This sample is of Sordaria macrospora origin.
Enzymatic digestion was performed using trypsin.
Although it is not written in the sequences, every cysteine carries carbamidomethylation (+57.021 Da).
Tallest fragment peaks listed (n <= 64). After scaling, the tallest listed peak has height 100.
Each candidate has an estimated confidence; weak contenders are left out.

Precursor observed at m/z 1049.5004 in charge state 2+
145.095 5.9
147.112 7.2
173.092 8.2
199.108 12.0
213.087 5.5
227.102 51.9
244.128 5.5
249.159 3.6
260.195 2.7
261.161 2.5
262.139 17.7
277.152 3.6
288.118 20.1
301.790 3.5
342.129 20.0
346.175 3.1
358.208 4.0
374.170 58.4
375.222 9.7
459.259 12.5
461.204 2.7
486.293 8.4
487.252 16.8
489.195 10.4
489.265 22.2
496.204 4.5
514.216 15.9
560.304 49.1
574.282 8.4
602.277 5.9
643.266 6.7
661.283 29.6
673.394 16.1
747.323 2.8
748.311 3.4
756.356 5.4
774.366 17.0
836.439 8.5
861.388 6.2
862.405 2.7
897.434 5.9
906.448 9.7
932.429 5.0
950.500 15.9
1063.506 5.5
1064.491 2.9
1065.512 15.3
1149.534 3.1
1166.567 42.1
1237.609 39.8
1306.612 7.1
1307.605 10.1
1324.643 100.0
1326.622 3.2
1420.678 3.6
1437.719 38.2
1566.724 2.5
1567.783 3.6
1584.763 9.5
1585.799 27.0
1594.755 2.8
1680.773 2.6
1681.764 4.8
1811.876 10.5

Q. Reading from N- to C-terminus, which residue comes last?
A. Lysine, written K.

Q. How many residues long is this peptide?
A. Number of residues: 19.

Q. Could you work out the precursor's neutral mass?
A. From (m/z − 1.00728) × 2 we get 2096.986 Da.

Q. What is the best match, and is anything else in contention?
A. TADPEFLSATDNYIANIDK
Match confidence: 99%

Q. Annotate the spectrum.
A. 147.112 is y1 | 262.139 is y2 | 375.222 is y3 | 489.265 is y4 | 560.304 is y5 | 673.394 is y6 | 836.439 is y7 | 950.500 is y8 | 1065.512 is y9 | 1166.567 is y10 | 1237.609 is y11 | 1324.643 is y12 | 1437.719 is y13 | 1584.763 is y14 | 173.092 is b2 | 288.118 is b3 | 514.216 is b5 | 661.283 is b6 | 774.366 is b7 | 861.388 is b8 | 932.429 is b9 | 244.128 is y2-H2O | 1149.534 is y10-NH3 | 1306.612 is y12-H2O | 1307.605 is y12-NH3 | 1420.678 is y13-NH3 | 1567.783 is y14-NH3 | 897.434 is y16-NH3++ | 496.204 is b5-H2O | 643.266 is b6-H2O | 756.356 is b7-H2O | 145.095 is a2 | 199.108 is internal PE-CO | 213.087 is internal DP | 227.102 is internal PE | 249.159 is internal YI-CO | 261.161 is internal FL | 277.152 is internal YI | 342.129 is internal DPE | 374.170 is internal PEF | 487.252 is internal PEFL | 489.195 is internal DPEF | 574.282 is internal PEFLS

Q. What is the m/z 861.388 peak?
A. m/z: 861.388 | Ion: b8 | Description: the first 8 residues (TADPEFLS), charge 1+

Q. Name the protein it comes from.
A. Beta-galactosidase (SMACR_01325, A0A8S8ZXG7), residues 147 to 165.

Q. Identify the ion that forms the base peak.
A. The ion y12 gives the peak at m/z 1324.643; it corresponds to the last 12 residues (SATDNYIANIDK), charge 1+.